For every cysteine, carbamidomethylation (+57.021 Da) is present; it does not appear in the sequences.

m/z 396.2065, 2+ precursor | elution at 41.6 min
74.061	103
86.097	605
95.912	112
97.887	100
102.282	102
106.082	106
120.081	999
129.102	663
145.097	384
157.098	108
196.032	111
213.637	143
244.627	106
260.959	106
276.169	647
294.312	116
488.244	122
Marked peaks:
120.081	immonium F
129.102	a2
276.169	y2
488.244	y4
157.098	b2
244.627	y4(2+)
74.061	immonium T
Best match: GVFPDTR, probability 90%
PTMs: none
Chemical formula: C35H54N10O11
Theoretical neutral mass: 790.3974 Da
Mass error: +1.4 ppm
Matched intensity: 59%
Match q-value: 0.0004
Precursor neutral mass: 790.398 Da

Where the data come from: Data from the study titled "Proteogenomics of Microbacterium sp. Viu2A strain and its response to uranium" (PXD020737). Source species: Microbacterium sp. Experimental condition: strain: Viu2A. The digesting enzyme was trypsin. Recorded on Q Exactive HF.